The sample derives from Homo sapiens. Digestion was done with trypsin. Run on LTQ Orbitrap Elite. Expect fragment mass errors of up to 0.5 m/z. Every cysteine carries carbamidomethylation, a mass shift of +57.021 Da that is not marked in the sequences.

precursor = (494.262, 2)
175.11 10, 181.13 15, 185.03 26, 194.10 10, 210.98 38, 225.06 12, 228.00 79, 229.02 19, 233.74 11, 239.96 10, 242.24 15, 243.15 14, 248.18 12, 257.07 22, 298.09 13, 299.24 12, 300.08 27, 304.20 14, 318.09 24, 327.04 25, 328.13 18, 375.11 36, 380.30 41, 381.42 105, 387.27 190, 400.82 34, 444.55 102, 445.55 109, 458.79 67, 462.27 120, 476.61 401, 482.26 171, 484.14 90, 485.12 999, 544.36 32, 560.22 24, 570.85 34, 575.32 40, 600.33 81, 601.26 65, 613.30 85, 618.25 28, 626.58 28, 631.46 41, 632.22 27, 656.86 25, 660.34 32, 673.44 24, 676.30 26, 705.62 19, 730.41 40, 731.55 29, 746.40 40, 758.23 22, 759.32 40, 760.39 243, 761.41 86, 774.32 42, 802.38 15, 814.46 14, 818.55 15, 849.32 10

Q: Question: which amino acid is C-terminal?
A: Residue: arginine (R).

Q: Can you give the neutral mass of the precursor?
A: Taking the proton mass 1.00728 off the m/z and then multiplying by 2 gives 986.509 Da.

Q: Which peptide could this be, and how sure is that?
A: VQM(ox)LLSDR(+10) [near certain]

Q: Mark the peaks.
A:
185.03 → y1
210.98 → b2-NH3
228.00 → b2
300.08 → y2
375.11 → b3
387.27 → y3
444.55 → y7^2+
482.26 → y4-H2O
485.12 → precursor-H2O^2+
601.26 → b5
613.30 → y5
660.34 → a6
760.39 → y6
761.41 → y6 isotope

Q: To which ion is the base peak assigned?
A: The peak at m/z 485.12 comes from precursor-H2O^2+, that is, the whole peptide after loss of water.

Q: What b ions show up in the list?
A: b2, b3 and b5.

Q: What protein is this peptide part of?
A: Pre-mRNA-processing-splicing factor 8 (PRPF8, Q6P2Q9), residues 2259 to 2266.

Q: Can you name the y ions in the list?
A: y1, y2, y3, y5, y6 and y7.